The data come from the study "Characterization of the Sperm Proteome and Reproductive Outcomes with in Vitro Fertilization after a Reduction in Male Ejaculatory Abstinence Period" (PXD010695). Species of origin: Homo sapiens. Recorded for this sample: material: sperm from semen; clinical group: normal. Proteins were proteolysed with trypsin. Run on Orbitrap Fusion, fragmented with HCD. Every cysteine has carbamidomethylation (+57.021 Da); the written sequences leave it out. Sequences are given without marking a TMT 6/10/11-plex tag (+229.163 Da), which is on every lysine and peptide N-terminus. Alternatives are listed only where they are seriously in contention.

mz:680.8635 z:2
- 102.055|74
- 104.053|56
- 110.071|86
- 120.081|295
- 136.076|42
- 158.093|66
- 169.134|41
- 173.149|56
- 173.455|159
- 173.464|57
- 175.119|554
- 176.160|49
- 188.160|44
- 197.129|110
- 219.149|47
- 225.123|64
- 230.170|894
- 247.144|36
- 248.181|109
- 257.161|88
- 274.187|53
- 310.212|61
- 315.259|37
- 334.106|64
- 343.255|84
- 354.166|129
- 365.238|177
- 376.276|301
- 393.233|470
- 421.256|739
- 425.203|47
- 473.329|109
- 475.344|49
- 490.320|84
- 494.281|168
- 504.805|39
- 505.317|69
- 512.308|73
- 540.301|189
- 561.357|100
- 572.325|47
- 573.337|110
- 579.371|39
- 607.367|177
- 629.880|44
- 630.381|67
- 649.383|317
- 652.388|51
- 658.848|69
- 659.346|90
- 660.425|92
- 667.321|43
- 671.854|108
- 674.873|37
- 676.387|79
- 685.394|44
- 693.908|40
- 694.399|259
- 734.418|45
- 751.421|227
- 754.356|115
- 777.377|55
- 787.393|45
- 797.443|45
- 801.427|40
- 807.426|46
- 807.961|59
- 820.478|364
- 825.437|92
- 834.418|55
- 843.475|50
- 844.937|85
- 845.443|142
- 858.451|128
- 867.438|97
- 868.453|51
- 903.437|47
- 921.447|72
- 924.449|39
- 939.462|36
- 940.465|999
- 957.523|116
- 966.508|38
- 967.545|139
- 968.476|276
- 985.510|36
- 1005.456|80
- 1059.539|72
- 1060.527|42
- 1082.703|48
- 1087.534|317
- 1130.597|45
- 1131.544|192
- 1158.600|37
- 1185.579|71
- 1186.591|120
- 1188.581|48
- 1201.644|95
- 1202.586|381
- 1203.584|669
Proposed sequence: YTISMDFVR (prob. 0.99)
Modified residues: only the fixed ones | Formula: C59[13C]4H98N13[15N]O17S | Precursor error: +4.8 ppm | Cleavages seen: 8 of 8 | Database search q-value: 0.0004 | From protein: Conserved oligomeric Golgi complex subunit 2 (COG2, Q14746) | Protein positions: 344-352 | Residues whose order the peaks leave open: none
Labelled peaks: 175.119 -> y1 | 274.187 -> y2 | 421.256 -> y3 | 667.321 -> y5 | 754.356 -> y6 | 867.438 -> y7 | 393.233 -> b1 | 494.281 -> b2 | 607.367 -> b3 | 694.399 -> b4 | 825.437 -> b5 | 940.465 -> b6 | 1087.534 -> b7 | 158.093 -> y1-NH3 | 257.161 -> y2-NH3 | 676.387 -> b4-H2O | 807.426 -> b5-H2O | 365.238 -> a1 | 579.371 -> a3 | 797.443 -> a5 | 1059.539 -> a7 | 671.854 -> parent-H2O 2+ | 219.149 -> int. FV-CO | 247.144 -> int. FV | 334.106 -> int. SMD | 104.053 -> imm. M | 120.081 -> imm. F | 136.076 -> imm. Y | 230.170 -> tag ion